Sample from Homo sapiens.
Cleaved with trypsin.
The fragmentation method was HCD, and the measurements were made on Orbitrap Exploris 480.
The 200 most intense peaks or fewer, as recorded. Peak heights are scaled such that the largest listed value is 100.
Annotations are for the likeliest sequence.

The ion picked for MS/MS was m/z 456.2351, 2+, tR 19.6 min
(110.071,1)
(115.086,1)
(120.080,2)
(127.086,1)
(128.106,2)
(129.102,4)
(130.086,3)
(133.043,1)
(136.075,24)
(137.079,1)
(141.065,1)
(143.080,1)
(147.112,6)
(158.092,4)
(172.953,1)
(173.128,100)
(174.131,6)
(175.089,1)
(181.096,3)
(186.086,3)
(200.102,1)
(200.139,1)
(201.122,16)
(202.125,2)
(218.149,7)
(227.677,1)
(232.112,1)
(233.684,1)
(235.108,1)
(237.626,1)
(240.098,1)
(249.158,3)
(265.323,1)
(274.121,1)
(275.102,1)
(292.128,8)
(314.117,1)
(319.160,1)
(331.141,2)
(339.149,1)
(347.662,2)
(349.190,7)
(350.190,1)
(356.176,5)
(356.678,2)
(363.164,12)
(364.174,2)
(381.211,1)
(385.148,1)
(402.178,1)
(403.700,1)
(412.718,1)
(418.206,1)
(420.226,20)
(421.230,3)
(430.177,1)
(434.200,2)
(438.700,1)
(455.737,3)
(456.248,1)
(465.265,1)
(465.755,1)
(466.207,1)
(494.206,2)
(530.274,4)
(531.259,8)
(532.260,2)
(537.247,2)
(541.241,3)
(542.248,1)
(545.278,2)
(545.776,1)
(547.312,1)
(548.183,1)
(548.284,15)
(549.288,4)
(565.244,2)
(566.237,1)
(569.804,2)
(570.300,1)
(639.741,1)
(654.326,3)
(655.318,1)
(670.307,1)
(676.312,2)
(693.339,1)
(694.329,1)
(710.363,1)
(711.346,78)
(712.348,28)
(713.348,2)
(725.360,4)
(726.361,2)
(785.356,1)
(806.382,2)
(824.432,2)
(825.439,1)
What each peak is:
147.112  y1 +K
218.149  y2 +A
349.190  y3 +M
420.226  y4 +A
548.284  y5 +Q
711.346  y6 +Y
356.176  y6^2
824.432  y7 +L
412.718  y7^2
201.122  b2 +SL
129.102  y1-18
130.086  y1-17
200.139  y2-18
531.259  y5-17
347.662  y6-17^2
676.312  b6-18
173.128  a2
200.102  QA internal
274.121  AMA internal
292.128  YQ internal
331.141  QAM internal
363.164  YQA internal
402.178  QAMA internal
494.206  YQAM internal
136.075  imm. Y
137.079  imm. Y 13C
174.131  a2 13C
202.125  b2 13C
350.190  y3 13C
356.678  y6^2 13C
421.230  y4 13C
532.260  y5-17 13C
549.288  y5 13C
712.348  y6 13C
713.348  y6 13C2
825.439  y7 13C
Leading candidate: SLYQAMAK, 99%
Modifications: none
Calculated mass: 910.4582 Da
Intensity explained: 81%
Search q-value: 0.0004
Residues the ladder does not order: none